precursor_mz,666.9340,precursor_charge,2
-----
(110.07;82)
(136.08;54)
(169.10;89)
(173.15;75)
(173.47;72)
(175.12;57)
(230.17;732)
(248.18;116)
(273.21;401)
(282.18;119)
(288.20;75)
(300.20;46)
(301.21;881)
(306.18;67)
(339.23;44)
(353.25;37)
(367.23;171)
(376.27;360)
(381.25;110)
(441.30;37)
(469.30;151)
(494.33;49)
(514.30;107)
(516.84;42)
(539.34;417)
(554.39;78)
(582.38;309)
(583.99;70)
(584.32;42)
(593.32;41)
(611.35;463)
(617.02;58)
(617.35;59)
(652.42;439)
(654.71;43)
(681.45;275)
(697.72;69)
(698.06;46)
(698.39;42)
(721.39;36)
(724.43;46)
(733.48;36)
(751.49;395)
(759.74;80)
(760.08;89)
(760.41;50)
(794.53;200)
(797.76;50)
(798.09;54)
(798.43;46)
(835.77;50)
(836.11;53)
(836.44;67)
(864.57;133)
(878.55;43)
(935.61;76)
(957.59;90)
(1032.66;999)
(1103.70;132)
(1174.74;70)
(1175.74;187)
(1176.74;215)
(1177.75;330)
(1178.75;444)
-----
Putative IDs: {"(+229.16)-APAIVLYK(+229.16)": "very strong"}
Modified residues: a TMT 6/10/11-plex tag on the N-terminus and a TMT 6/10/11-plex tag on K8; Chemical formula: C59[13C]8H111N11[15N]2O14; Mass error: -3.6 ppm; Share of listed intensity explained: 62%; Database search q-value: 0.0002; Protein: Protein disulfide-isomerase (CTHT_0067360, G0SGS2); Residues: 193-200; Protein's organism: Chaetomium thermophilum
Identified fragments:
| m/z | ion |
|---|---|
| 136.08 | imm Y |
| 169.10 | PA internal |
| 230.17 | whole tag |
| 273.21 | a1 |
| 282.18 | PAI internal |
| 301.21 | b1 |
| 376.27 | y1 |
| 381.25 | PAIV internal |
| 441.30 | a3 |
| 469.30 | b3 |
| 494.33 | PAIVL internal |
| 516.84 | y7²⁺ |
| 539.34 | y2 |
| 554.39 | a4 |
| 582.38 | b4 |
| 652.42 | y3 |
| 681.45 | b5 |
| 733.48 | y4-H2O |
| 751.49 | y4 |
| 794.53 | b6 |
| 864.57 | y5 |
| 935.61 | y6 |
| 957.59 | b7 |
| 1032.66 | y7 |

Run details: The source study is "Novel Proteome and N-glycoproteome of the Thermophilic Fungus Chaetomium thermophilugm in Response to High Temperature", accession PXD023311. Derived from Thermochaetoides thermophila. Recorded for this sample: strain: CGMCC 3.17990; material: mycelium; medium: CCM medium; time: 3 days growth; temperature: 30, 50 and 55 °C mixed in one TMT set; fraction: 10. For digestion, trypsin was used. Spectra were recorded on Q Exactive Plus using HCD fragmentation.